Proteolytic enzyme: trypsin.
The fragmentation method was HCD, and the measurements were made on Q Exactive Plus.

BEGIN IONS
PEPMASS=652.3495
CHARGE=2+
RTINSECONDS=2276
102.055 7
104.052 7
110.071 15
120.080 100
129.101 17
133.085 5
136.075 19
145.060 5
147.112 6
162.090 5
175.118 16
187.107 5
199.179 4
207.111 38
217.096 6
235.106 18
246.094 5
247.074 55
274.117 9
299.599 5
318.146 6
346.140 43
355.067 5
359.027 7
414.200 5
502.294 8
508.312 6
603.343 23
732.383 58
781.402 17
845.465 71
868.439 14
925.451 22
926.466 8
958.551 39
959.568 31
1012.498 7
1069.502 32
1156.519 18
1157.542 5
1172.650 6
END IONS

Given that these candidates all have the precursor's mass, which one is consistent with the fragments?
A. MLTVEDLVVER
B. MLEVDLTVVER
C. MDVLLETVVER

C; MDVLLETVVER.

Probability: 0.99
Peak annotations: 102.06 -> immonium E; 104.05 -> immonium M; 175.12 -> y1; 247.07 -> b2; 318.15 -> a3; 346.14 -> b3; 502.29 -> y4; 603.34 -> y5; 732.38 -> y6; 845.47 -> y7; 958.55 -> y8; 1172.65 -> y10